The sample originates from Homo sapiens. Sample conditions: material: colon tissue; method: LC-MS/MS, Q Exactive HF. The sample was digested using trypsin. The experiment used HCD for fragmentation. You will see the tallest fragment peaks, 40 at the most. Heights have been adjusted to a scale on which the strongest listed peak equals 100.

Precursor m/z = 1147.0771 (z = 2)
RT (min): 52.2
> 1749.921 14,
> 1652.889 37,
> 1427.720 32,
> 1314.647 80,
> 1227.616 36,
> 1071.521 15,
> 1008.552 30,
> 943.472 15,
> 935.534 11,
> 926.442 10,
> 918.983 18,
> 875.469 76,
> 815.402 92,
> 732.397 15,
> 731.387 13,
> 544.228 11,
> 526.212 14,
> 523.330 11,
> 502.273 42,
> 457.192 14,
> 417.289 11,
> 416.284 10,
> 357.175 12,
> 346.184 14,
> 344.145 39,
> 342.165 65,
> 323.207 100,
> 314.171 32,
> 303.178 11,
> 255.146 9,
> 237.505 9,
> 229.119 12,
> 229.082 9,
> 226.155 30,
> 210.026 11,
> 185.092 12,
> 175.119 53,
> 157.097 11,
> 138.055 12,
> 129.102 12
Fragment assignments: 175.12: y1 +R; 346.18: y4 +GGG; 502.27: y6 +GV; 815.40: y9 +PSE; 943.47: y10 +Q; 1071.52: y11 +Q; 1227.62: y13 +GV; 1314.65: y14 +S; 1427.72: y15 +L; 1652.89: y17 +PK; 1749.92: y18 +P; 875.47: y18++; 918.98: y19++ +S; 229.08: b2 +[+42.0106]-AD; 342.17: b3 +L; 457.19: b4 +D; 544.23: b5 +S; 926.44: y10-NH3; 526.21: b5-H2O; 314.17: a3; 129.10: int GV-CO; 157.10: int GV; 185.09: int SP; 226.16: int PK; 229.12: int DL; 323.21: int PPK; 344.15: int DLD
Candidate: [+42.0106]-ADLDSPPKLSGVQQPSEGVGGGR, probability 99%
Mods: acetylation on the N-terminus
Formula: C96H157N29O36
Monoisotopic mass: 2292.1346 Da
Precursor error: +2.2 ppm
Matched intensity: 85%
Protein match: Conserved oligomeric Golgi complex subunit 4 (COG4, Q9H9E3)
Residues: 2-24
Measured neutral mass: 2292.140 Da